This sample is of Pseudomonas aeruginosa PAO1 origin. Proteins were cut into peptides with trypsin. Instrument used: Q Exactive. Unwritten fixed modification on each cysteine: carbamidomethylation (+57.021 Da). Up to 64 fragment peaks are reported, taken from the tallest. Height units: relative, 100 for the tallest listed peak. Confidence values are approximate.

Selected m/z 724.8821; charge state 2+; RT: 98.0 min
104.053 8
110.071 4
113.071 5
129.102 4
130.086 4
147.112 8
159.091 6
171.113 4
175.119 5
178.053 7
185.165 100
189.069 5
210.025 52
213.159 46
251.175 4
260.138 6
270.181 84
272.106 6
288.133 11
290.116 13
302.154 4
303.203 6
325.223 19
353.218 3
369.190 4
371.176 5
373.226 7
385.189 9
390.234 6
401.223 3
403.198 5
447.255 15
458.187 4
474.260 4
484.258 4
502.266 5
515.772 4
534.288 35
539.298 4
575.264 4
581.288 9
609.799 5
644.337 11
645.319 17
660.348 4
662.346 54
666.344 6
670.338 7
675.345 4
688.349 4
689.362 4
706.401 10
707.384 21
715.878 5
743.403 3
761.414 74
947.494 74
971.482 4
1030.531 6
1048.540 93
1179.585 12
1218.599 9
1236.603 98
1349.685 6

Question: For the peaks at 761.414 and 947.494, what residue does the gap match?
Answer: gap=186.080; residue=tryptophan (W); residue mass=186.079

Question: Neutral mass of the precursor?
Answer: Mass (neutral) 1447.750 Da, computed as (m/z − 1.00728) × 2.

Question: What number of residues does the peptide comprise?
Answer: 14 residues long.

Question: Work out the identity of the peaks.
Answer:
| m/z | ion |
|---|---|
| 104.05 | imm. M |
| 129.10 | y1-18 |
| 130.09 | y1-17 |
| 147.11 | y1 |
| 159.09 | imm. W |
| 171.11 | int LG |
| 185.17 | a2 |
| 189.07 | int GM |
| 213.16 | b2 |
| 260.14 | int TW-28 |
| 270.18 | b3 |
| 272.11 | int GMT-18 |
| 288.13 | int TW |
| 290.12 | int GMT |
| 302.15 | int LGM |
| 303.20 | y3 |
| 373.23 | a4 |
| 390.23 | y4 |
| 401.22 | b4 |
| 403.20 | int LGMT |
| 447.26 | y5 |
| 484.26 | b5-18 |
| 502.27 | b5 |
| 515.77 | y10-18^2+ |
| 534.29 | y6 |
| 581.29 | y11-18^2+ |
| 609.80 | y12-18^2+ |
| 644.34 | y7-18 |
| 645.32 | y7-17 |
| 662.35 | y7 |
| 666.34 | y13-18^2+ |
| 670.34 | b6-18 |
| 675.35 | y13^2+ |
| 688.35 | b6 |
| 715.88 | p-18^2+ |
| 743.40 | y8-18 |
| 761.41 | y8 |
| 947.49 | y9 |
| 1030.53 | y10-18 |
| 1048.54 | y10 |
| 1179.59 | y11 |
| 1218.60 | y12-18 |
| 1236.60 | y12 |
| 1349.69 | y13 |

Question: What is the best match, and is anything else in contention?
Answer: VLGMTWVQSGSGVK - firm

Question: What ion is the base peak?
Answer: Ion: a2. m/z: 185.165. Corresponds to the first 2 residues (VL), charge 1+, minus CO.

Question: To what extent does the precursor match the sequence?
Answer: Theoretical m/z 724.8819; mass error +0.2 ppm.

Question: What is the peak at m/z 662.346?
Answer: The annotation at m/z 662.346 is y7, which stands for the last 7 residues (QSGSGVK), charge 1+.

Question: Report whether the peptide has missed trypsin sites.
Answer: No missed sites.